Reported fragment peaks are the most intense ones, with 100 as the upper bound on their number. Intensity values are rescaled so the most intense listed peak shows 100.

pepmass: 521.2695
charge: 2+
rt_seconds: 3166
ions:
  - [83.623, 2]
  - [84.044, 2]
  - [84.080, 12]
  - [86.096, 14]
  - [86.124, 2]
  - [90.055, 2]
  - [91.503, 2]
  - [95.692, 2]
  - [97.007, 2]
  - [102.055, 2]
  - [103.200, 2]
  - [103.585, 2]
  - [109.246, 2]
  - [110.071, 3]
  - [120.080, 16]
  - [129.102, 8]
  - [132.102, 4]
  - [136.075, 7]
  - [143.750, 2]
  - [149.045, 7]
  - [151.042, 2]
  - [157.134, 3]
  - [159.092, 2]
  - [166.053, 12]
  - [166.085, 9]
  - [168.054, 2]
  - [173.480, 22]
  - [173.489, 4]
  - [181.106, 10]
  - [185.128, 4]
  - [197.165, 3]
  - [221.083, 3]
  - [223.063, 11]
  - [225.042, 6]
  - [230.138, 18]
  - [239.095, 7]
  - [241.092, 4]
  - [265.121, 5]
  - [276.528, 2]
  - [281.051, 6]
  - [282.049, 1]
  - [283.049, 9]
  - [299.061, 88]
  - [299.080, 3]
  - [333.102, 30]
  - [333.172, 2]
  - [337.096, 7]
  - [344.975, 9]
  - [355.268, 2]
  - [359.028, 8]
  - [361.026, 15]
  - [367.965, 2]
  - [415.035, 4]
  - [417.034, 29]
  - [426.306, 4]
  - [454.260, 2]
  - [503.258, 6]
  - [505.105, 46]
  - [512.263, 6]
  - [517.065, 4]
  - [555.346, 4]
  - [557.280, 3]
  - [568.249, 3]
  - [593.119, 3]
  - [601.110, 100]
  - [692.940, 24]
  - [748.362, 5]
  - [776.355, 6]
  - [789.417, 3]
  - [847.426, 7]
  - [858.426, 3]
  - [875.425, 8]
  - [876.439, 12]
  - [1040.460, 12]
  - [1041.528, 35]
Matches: {"KLLAEM(ox)SSF": 0.90}
Mods: oxidation on M6
Elemental formula: C46H76N10O15S
Monoisotopic mass: 1040.5212 Da
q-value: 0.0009
Taxon: Homo sapiens
Order taken from the database: K1-L3, M6-S7
Peaks accounted for: 166.085 y1 +F | 355.268 b3 +KLL | 426.306 b4 +A | 555.346 b5 +E | 789.417 b7 +M(ox)S | 876.439 b8 +S | 858.426 b8-H2O | 512.263 p-H2O²⁺ | 1041.528 p | 84.044 E-H2O immonium | 84.080 K-NH3 immonium | 86.096 L/I immonium | 102.055 E immonium | 120.080 F immonium

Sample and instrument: The sample material stems from Homo sapiens. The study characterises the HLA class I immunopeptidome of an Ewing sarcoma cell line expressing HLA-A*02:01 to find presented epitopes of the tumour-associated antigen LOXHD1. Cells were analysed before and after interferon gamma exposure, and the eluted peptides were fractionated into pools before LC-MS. The sample: run type: fraction series; strain: SK-N-MC expressing HLA-A*02:01; material: cells; health: Ewing sarcoma; treatment: untreated; extract: HLA class I peptides (bb7.2 immunoprecipitation); fraction: 5. The peptides were analyzed without enzymatic digestion. MS used: Orbitrap Fusion.